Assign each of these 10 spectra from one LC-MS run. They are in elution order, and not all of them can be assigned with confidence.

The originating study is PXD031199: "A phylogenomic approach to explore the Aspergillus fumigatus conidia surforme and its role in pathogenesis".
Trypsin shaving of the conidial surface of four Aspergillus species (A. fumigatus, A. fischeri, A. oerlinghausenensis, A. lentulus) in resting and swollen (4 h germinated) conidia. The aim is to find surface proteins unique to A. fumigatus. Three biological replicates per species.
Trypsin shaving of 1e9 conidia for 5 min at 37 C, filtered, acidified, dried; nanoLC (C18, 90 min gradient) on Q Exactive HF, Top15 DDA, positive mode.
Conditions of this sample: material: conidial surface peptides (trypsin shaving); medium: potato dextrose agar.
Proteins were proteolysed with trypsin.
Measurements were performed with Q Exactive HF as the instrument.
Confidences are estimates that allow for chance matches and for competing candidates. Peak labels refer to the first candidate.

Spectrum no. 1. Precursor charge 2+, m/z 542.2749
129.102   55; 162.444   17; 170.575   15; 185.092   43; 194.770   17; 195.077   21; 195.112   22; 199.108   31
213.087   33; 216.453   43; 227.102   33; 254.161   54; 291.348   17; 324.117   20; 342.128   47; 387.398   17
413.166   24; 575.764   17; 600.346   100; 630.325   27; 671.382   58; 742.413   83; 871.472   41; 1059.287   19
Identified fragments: 600.35 (y5+), 671.38 (y6+), 742.41 (y7+), 227.10 (b2+), 342.13 (b3+), 413.17 (b4+), 324.12 (b3-H2O+), 199.11 (a2+)
Proposed sequence: PEDAAPNITR
Estimated confidence: fairly high
Alternatives: none found
PTMs: none
Elemental formula: C45H74N14O17
Precursor mass error: -0.4 ppm
Observed mass: 1082.535 Da

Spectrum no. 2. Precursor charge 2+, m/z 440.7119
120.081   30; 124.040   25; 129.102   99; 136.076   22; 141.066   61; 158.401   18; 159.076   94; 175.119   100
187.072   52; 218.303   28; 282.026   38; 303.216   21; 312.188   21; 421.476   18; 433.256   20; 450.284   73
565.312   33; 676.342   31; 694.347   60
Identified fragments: 175.12 (y1+), 303.22 (y2+), 450.28 (y3+), 565.31 (y4+), 694.35 (y5+), 187.07 (b2+), 433.26 (y3-NH3+), 676.34 (y5-H2O+), 159.08 (a2+), 120.08 (immonium F)
Proposed sequence: GEEDFKR
Estimated confidence: fairly high
Alternatives: GEEDRFK [very low]
More than one sequence is compatible with the scan.
PTMs: none
Elemental formula: C37H57N11O14
Precursor mass error: +0.7 ppm
Observed mass: 879.409 Da

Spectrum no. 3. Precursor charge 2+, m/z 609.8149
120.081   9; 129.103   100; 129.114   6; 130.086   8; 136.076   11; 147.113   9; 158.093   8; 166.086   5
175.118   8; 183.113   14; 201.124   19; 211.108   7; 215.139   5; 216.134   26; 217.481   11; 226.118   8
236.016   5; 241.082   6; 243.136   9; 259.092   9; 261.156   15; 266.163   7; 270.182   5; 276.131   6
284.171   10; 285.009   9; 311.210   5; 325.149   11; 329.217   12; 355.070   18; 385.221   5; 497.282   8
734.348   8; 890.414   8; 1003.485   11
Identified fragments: 147.11 (y1+), 261.16 (y2+), 890.41 (y7+), 1003.49 (y8+), 216.13 (b2+), 329.22 (b3+), 129.10 (y1-H2O+), 130.09 (y1-NH3+), 311.21 (b3-H2O+)
Proposed sequence: SKIEEEELNK
Estimated confidence: medium
Alternatives: none found
Observed mass: 1217.615 Da

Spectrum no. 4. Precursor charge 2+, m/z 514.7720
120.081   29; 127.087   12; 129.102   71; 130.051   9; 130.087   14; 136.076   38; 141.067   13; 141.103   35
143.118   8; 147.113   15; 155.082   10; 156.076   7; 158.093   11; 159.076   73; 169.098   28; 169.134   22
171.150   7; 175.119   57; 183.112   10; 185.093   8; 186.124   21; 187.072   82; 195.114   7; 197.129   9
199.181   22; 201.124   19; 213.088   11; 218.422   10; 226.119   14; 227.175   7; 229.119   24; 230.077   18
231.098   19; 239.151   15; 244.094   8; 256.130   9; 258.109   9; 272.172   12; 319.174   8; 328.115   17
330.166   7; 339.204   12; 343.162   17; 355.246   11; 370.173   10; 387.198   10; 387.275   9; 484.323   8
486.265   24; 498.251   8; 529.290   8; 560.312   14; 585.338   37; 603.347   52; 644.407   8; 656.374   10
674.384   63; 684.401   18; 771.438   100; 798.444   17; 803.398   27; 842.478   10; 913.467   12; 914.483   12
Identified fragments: 175.12 (y1+), 387.28 (y3+), 603.35 (y5+), 674.38 (y6+), 771.44 (y7+), 842.48 (y8+), 187.07 (b2+), 258.11 (b3+), 158.09 (y1-NH3+), 585.34 (y5-H2O+), 656.37 (y6-H2O+), 159.08 (a2+), 256.13 (internal PAS), 330.17 (internal SEL)
Proposed sequence: DAAPASELVR
Estimated confidence: high
Alternatives: none found
PTMs: none
Elemental formula: C43H73N13O16
Precursor mass error: -0.4 ppm
Observed mass: 1027.529 Da

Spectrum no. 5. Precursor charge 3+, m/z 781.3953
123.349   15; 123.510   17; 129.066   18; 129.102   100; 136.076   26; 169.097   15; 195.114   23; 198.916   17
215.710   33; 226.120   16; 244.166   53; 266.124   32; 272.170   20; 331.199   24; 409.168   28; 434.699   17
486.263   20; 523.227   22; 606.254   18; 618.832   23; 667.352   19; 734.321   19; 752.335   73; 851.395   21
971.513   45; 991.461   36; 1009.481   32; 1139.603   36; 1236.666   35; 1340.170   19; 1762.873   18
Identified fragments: 244.17 (y2+), 331.20 (y3+), 971.51 (y9+), 486.26 (y9++), 1139.60 (y11+), 1236.67 (y12+), 618.83 (y12++), 667.35 (y13++), 266.12 (b2+), 523.23 (b5+), 752.34 (b7+), 851.40 (b8+), 1009.48 (b10+), 129.10 (y1-H2O+), 606.25 (b6-H2O+), 734.32 (b7-H2O+), 991.46 (b10-H2O+), 169.10 (internal PA), 195.11 (internal PP), 226.12 (internal PQ)
Proposed sequence: HQAADTQVASPPPAPQTNVTSPK
Estimated confidence: fairly high
Alternatives: none found
PTMs: none
Elemental formula: C100H160N30O35
Precursor mass error: -0.9 ppm
Observed mass: 2341.164 Da

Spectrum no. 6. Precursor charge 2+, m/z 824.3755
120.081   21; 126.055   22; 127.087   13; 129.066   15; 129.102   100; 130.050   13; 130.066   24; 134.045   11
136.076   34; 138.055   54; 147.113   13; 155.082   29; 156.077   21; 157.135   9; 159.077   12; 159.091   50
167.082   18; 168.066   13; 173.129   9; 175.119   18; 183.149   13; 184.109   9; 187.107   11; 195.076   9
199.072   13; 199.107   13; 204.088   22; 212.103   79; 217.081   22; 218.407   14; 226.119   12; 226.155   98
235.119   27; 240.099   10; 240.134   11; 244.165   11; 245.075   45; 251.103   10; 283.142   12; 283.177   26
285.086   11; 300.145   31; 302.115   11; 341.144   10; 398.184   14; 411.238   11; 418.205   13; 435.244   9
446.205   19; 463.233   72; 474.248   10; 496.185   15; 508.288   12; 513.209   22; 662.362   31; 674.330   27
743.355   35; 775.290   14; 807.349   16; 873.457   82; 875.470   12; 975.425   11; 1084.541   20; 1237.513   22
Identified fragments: 134.05 (y1+), 775.29 (y6+), 1237.51 (y11+), 129.07 (b2+), 283.14 (b4+), 411.24 (b5+), 508.29 (b6+), 662.36 (b8+), 873.46 (b10+), 245.08 (y2-H2O+), 212.10 (internal GGP), 283.18 (internal GPK), 398.18 (internal PNW), 463.23 (internal PPGPN), 513.21 (internal PNWD), 159.09 (immonium W)
Proposed sequence: AGGPKPPGPNPNWDED
Estimated confidence: high
Alternatives: none found
PTMs: none
Elemental formula: C72H102N20O25
Precursor mass error: +2.4 ppm
Observed mass: 1646.736 Da

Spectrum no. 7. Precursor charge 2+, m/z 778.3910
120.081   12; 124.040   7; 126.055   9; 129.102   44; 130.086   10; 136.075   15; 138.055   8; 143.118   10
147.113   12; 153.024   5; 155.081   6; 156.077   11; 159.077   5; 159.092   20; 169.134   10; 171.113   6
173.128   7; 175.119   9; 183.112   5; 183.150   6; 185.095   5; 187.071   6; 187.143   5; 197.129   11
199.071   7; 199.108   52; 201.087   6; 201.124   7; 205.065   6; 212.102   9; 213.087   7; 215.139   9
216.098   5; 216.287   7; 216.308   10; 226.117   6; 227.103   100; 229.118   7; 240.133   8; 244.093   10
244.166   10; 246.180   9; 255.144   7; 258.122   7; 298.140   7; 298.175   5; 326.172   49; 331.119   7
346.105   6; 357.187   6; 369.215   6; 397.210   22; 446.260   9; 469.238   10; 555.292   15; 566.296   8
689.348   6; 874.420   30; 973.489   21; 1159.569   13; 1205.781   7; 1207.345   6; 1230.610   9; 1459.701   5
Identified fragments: 147.11 (y1+), 246.18 (y2+), 446.26 (y4+), 689.35 (y6+), 874.42 (y8+), 973.49 (y9+), 1159.57 (y10+), 1230.61 (y11+), 227.10 (b2+), 326.17 (b3+), 397.21 (b4+), 129.10 (y1-H2O+), 130.09 (y1-NH3+), 199.11 (a2+), 298.18 (a3+), 369.22 (a4+), 143.12 (internal VA-CO), 171.11 (internal VA), 201.09 (internal EA), 201.12 (internal EV-CO), 216.10 (internal NE-CO), 229.12 (internal EV), 244.09 (internal NE), 258.12 (internal AW), 159.09 (immonium W)
Proposed sequence: PEVAWVGQNEAEVK
Estimated confidence: high
Alternatives: none found
PTMs: none
Elemental formula: C69H106N18O23
Precursor mass error: -0.2 ppm
Observed mass: 1554.767 Da

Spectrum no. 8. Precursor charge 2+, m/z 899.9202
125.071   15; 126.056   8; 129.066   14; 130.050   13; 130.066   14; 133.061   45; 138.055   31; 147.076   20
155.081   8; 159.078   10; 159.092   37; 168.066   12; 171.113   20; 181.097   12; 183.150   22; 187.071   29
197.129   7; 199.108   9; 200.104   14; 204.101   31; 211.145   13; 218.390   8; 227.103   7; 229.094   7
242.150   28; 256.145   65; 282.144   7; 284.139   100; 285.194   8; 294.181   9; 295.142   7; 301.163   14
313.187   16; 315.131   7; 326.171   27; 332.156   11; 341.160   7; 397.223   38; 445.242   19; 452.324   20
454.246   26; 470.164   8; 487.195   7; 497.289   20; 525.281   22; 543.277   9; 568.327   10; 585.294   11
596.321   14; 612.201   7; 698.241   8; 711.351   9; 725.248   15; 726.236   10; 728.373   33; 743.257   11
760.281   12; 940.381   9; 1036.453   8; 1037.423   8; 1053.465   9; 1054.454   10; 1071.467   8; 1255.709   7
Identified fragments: 133.06 (y1+), 204.10 (y2+), 332.16 (y4+), 445.24 (y5+), 728.37 (y7+), 159.08 (b2+), 760.28 (b8+), 1071.47 (b11+), 187.07 (y2-NH3+), 315.13 (y4-NH3+), 711.35 (y7-NH3+), 743.26 (b8-NH3+), 940.38 (b10-H2O+), 1053.47 (b11-H2O+), 1054.45 (b11-NH3+), 200.10 (internal GAA), 242.15 (internal LGA), 313.19 (internal LGAA), 397.22 (internal LPW), 454.25 (internal PWLG), 525.28 (internal PWLGA), 596.32 (internal PWLGAA), 159.09 (immonium W)
Proposed sequence: SADGSNNNPTLPWLGAAN
Estimated confidence: fairly high
Alternatives: none found
PTMs: none
Elemental formula: C76H115N23O28
Precursor mass error: -1.3 ppm
Observed mass: 1797.826 Da

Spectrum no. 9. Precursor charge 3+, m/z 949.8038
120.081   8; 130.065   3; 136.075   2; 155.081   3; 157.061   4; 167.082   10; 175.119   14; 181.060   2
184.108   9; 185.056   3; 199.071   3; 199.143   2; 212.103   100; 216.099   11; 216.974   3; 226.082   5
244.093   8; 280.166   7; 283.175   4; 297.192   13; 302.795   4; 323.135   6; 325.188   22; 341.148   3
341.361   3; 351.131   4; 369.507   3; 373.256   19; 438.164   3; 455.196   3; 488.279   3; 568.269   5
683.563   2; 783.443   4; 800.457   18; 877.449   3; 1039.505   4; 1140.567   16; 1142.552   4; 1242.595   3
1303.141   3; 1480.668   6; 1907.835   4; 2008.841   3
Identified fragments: 175.12 (y1+), 373.26 (y3+), 488.28 (y4+), 280.17 (y5++), 800.46 (y7+), 877.45 (y15++), 1140.57 (y21++), 244.09 (b2+), 341.15 (b3+), 455.20 (b4+), 568.27 (b5+), 783.44 (y7-NH3+), 226.08 (b2-H2O+), 323.14 (b3-H2O+), 438.16 (b4-NH3+), 216.10 (a2+), 212.10 (internal PGG), 325.19 (internal PNI), 136.08 (immonium Y)
Proposed sequence: NEPNIPGGVSEAGLRDYYDQIADVVR
Estimated confidence: fairly high
Alternatives: none found
PTMs: none
Elemental formula: C123H191N35O43
Precursor mass error: +2.1 ppm
Observed mass: 2846.390 Da

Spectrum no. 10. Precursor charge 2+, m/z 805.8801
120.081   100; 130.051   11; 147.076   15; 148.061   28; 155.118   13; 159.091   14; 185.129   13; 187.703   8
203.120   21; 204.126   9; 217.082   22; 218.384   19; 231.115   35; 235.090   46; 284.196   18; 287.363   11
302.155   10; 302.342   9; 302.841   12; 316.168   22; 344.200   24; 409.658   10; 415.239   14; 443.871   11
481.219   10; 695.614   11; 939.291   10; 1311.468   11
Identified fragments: 148.06 (y1+), 235.09 (y2+), 231.12 (b2+), 344.20 (b3+), 415.24 (b4+), 130.05 (y1-H2O+), 217.08 (y2-H2O+), 203.12 (a2+), 185.13 (internal IA), 316.17 (internal MIA), 120.08 (immonium F), 159.09 (immonium W)
Proposed sequence: VMIAIGGWGDTAGFSE
Estimated confidence: fairly high
Alternatives: none found
PTMs: none
Elemental formula: C72H107N17O23S
Precursor mass error: +0.6 ppm
Observed mass: 1609.746 Da